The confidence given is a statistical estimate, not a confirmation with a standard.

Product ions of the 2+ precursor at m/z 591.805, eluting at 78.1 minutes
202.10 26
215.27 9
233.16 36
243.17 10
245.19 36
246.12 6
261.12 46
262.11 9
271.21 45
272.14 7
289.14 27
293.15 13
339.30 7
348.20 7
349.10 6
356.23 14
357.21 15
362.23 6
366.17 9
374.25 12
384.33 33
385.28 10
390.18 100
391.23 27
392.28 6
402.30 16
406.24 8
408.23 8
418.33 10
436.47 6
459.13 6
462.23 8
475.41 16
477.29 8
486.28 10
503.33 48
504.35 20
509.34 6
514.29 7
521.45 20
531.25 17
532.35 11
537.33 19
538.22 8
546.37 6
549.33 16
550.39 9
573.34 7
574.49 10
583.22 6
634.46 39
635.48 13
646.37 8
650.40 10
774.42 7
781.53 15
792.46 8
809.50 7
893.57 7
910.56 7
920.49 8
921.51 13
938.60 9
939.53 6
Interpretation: SNSLFPYELL
P(correct): 99%
PTMs: none; Calculated mass: 1181.5968 Da; Intensity explained: 46%; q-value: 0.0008; Neutral mass: 1181.595 Da; Peptide ends: one end was not made by the enzyme; Residues whose order the peaks leave open: S1-N2
Annotated peaks: a3 at 261.12, b3-H2O at 271.21, y5 at 634.46, y2 at 245.19, b4-H2O at 384.33, b3 at 289.14, b2 at 202.10, y4 at 537.33, b5-H2O at 531.25, b5 at 549.33, b4 at 402.30, y6 at 781.53, y3-H2O at 356.23, y5 13C at 635.48, b8-NH3 at 921.51, y3 at 374.25, b8 at 938.60, b6 at 646.37, b7-NH3 at 792.46, b8-H2O at 920.49, y4 13C at 538.22, a8 at 910.56, b7 at 809.50, b8 13C at 939.53

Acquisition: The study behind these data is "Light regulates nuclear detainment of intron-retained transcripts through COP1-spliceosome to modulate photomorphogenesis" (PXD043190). The sample under study is from Arabidopsis thaliana. Recorded for this sample: genotype: DCS4 overexpression (Flag tag); treatment: immunoprecipitation bait DCS4 (Flag tag). Digested with trypsin. Mass spectrometer: Orbitrap Fusion. Fragmentation method: HCD. Fragments were measured at unit resolution, so match them within 0.5 m/z.